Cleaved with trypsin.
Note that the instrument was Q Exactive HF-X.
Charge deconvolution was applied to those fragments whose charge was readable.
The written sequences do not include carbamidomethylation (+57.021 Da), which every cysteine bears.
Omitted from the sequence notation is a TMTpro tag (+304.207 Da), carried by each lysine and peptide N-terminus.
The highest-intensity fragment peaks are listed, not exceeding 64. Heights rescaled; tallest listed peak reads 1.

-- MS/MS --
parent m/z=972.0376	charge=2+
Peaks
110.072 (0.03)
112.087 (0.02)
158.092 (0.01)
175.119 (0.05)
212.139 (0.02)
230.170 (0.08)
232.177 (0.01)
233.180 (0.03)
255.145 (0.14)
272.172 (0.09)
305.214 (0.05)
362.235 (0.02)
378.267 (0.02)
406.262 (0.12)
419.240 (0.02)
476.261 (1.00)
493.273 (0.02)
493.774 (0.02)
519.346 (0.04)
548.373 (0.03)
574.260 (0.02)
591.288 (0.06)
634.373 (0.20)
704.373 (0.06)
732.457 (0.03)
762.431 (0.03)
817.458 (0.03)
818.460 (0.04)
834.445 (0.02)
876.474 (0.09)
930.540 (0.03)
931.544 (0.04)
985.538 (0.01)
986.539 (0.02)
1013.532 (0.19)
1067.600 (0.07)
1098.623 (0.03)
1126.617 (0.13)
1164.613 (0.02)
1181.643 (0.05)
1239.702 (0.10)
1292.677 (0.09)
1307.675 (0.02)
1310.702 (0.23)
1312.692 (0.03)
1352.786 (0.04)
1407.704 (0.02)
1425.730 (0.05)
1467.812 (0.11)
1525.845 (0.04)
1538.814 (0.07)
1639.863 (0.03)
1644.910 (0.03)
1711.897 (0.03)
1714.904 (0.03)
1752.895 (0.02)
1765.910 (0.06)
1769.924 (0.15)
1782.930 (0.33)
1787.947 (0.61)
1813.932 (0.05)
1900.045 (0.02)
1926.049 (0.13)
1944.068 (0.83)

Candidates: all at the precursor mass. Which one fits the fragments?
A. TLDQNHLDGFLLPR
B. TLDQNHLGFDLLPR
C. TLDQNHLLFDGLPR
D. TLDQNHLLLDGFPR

Candidate D.

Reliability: very strong
What each peak is:
* 476.26 = y4
* 634.37 = b3
* 1013.53 = b6
* 255.15 = y2-NH3
* 1126.62 = b7
* 406.26 = b1
* 1467.81 = b10
* 1239.70 = b8
* 876.47 = b5
* 1292.68 = y11-NH3
* 272.17 = y2
* 1067.60 = y9
* 591.29 = y5
* 704.37 = y6
* 305.21 = intact tag
* 175.12 = y1
* 1181.64 = y10
* 519.35 = b2
* 1352.79 = b9
* 817.46 = y7
* 110.07 = immonium H
* 762.43 = b4
* 930.54 = y8
* 1098.62 = a7
* 378.27 = a1
* 419.24 = y3
* 1164.61 = y10-NH3
* 574.26 = y5-NH3
* 112.09 = immonium R-NH3
* 1407.70 = y12-NH3
* 985.54 = a6
* 158.09 = y1-NH3